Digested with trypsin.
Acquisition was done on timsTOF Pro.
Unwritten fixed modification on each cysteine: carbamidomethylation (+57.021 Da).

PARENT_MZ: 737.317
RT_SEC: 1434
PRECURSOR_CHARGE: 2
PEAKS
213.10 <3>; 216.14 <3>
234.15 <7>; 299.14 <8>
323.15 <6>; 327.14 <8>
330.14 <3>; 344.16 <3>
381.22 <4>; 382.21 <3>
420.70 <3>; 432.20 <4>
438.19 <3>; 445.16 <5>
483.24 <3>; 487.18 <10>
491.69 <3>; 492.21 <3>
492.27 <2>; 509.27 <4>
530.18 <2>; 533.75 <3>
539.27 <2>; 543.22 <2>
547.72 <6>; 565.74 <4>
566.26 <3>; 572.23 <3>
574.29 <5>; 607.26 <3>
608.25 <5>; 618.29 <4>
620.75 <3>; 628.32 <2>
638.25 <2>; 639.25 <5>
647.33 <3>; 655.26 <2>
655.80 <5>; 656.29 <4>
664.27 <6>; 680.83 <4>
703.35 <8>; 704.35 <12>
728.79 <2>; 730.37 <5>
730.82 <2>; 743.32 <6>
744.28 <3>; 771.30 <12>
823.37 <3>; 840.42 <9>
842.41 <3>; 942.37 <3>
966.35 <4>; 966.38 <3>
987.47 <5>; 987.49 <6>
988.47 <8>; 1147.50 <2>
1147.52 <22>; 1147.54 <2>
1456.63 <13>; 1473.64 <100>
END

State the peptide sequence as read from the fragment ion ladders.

Neutral mass 1472.619 Da (precursor m/z 737.317, 2+).

y ions, from the C-terminus, starting at water plus a proton (19.018):
y2 234.15: +215.13 = a gap that fits K + S (order open)
y3 381.22: +147.07 = F
y4 509.27: +128.05 = Q
y6 703.35: +194.08 = a gap that fits G + H (order open)
y7 840.42: +137.07 = H
y8 987.47: +147.05 = F
y9 1147.52: +160.05 = C(+57.02)
Interval from the last y ion to the full peptide (MH+): 326.11 = a mass that would fit Y + Y

b ladder, read from the N-terminal end, beginning with a proton (1.007):
b2 327.14: +326.13 = a mass that would fit Y + Y
b? 771.30: +444.16 = residues left unassigned

The steps fix <326.13>CFH<194.08>QF<215.13>, where a mass stands for residues that they leave open.

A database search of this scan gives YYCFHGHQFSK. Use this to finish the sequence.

The gap of 326.13 is YY, calculated 326.127.
The gap of 194.08 is GH, calculated 194.080.
The gap of 215.13 is SK, calculated 215.127.
Calculated mass 1472.630 Da; observed 1472.619 Da.

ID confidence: 0.99
Interpreted peaks:
- y2-18, 216.14
- y2, 234.15
- a2, 299.14
- int GHQ, 323.15
- b2, 327.14
- y3, 381.22
- y7(2+), 420.70
- y4, 509.27
- y9-17(2+), 565.74
- b9(2+), 620.75
- y5-18, 628.32
- b10-18(2+), 655.26
- y10(2+), 655.80
- b10(2+), 664.27
- y6, 703.35
- b5, 771.30
- y7-17, 823.37
- y7, 840.42
- y8, 987.47
- y9, 1147.52
- parent, 1473.64